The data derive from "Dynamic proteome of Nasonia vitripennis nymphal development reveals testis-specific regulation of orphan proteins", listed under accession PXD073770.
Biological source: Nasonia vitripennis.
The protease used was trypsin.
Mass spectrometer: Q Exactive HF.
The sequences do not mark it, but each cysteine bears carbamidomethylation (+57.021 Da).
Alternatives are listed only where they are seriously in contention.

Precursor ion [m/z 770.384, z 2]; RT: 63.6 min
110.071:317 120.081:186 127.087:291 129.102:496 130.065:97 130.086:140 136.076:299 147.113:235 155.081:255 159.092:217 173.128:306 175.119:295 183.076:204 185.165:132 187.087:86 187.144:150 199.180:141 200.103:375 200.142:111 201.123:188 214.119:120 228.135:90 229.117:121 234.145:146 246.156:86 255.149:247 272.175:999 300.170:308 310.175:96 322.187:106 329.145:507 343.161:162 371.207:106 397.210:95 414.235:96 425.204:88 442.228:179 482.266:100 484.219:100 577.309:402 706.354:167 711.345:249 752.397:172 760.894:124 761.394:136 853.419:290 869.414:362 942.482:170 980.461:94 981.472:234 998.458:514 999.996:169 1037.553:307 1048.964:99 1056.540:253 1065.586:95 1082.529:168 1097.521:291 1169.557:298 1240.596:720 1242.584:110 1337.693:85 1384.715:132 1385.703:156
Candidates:
  WIASTQFEPAYAR | firm
Molecular formula: C72H102N18O20 | Monoisotopic mass: 1538.7518 Da | Intensity explained: 34% | Bonds covered: 9 of 12 | Neutral mass: 1538.753 Da | Stretches of unproven order: W1-I2, P9-Y11
Interpreted peaks:
175.119: y1
246.156: y2
577.309: y5
706.354: y6
853.419: y7
981.472: y8
1082.529: y9
1169.557: y10
1240.596: y11
300.170: b2
371.207: b3
272.175: a2
120.081: immonium F
136.076: immonium Y
159.092: immonium W
Likely co-fragmented peptide: VNDLVEGTPYEFR (2+, m/z 769.88): b2 214.119, y2 322.187, b3 329.145, b4 442.228, y5 711.345, y7 869.414, y8 998.458, y9 1097.521